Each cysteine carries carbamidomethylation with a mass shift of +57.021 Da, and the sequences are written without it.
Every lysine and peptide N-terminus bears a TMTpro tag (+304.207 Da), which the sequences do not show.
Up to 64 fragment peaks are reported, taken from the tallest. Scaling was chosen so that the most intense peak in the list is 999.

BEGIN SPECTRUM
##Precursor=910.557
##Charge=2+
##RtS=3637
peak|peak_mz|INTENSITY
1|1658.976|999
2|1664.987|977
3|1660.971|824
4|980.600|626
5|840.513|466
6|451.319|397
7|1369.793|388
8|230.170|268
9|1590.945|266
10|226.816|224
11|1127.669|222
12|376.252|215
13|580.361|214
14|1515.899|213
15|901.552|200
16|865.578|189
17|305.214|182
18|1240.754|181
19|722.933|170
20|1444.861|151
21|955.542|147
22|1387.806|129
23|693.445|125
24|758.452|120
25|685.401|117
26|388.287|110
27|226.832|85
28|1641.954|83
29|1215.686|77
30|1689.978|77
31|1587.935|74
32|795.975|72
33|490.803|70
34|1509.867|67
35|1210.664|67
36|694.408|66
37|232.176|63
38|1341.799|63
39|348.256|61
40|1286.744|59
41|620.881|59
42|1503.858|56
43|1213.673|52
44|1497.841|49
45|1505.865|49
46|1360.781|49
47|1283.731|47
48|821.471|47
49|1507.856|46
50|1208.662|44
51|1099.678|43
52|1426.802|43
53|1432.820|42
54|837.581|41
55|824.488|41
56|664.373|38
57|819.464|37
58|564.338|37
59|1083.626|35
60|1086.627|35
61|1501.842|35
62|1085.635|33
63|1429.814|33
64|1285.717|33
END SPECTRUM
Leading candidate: AGKDFLEK [99%]
Modifications: only the fixed ones; Source protein: Peptidyl-prolyl cis-trans isomerase (fkpA, Q6MK44); Protein positions: 101-108; Protein's organism: Bdellovibrio bacteriovorus; Measured neutral mass: 1819.099 Da; Order not shown by the fragments: G2-K3
Fragment matches:
ion	m/z
y(1)	451.319
y(2)	580.361
y(3)	693.445
y(4)	840.513
y(5)	955.542
y(7)	1444.861
y(7)^2+	722.933
b(1)	376.252
b(3)	865.578
b(4)	980.600
b(4)^2+	490.803
b(5)	1127.669
b(5)^2+	564.338
b(6)	1240.754
b(6)^2+	620.881
b(7)	1369.793
b(7)^2+	685.401
a(1)	348.256
a(3)	837.581
a(5)	1099.678
a(7)	1341.799
parent-H2O^2+	901.552
cleaved tag	305.214

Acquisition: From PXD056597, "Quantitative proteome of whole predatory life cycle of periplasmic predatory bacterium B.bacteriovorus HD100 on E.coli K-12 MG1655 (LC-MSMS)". Sample: Bdellovibrio bacteriovorus HD100. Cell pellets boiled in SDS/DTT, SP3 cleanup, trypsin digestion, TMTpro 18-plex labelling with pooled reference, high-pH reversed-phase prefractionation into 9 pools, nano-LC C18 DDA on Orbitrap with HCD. Conditions of this sample: strain: HD100 and K-12 MG1655; material: cell pellet; genotype: wild type; medium: Ca/HEPES buffer. The peptides come from proteins digested with trypsin. These spectra were measured on Orbitrap Fusion Lumos.